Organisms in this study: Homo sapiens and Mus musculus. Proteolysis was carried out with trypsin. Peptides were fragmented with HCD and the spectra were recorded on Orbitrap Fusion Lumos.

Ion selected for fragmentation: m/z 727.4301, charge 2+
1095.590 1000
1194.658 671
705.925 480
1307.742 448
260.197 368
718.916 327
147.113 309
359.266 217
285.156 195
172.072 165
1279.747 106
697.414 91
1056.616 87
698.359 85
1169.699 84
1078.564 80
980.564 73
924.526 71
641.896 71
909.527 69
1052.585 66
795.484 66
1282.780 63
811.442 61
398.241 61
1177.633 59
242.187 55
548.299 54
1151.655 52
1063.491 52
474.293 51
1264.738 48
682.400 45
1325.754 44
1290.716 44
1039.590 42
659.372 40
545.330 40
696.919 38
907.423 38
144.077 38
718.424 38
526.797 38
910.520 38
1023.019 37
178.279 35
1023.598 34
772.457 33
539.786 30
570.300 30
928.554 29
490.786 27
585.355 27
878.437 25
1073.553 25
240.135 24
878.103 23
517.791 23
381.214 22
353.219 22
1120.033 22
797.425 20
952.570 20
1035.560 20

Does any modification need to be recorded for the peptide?
Yes. The peptide carries the following: carbamylation on the N-terminus.

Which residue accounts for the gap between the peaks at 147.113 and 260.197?
The match is leucine or isoleucine (L/I): gap 113.084, residue mass 113.084.

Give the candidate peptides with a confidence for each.
[+43.0058]-QLIQRLNADVLK
Match probability: 85%

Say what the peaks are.
147.11  y1
260.20  y2
359.27  y3
474.29  y4
545.33  y5
659.37  y6
772.46  y7
928.55  y8
1056.62  y9
1169.70  y10
585.36  y10++
1282.78  y11
641.90  y11++
172.07  b1
285.16  b2
398.24  b3
682.40  b5
795.48  b6
909.53  b7
980.56  b8
490.79  b8++
1095.59  b9
548.30  b9++
1194.66  b10
1307.74  b11
242.19  y2-H2O
1039.59  y9-NH3
381.21  b3-NH3
1078.56  b9-NH3
539.79  b9-NH3++
1177.63  b10-NH3
1290.72  b11-NH3
144.08  a1
952.57  a8
1279.75  a11
718.42  precursor-H2O++
718.92  precursor-NH3++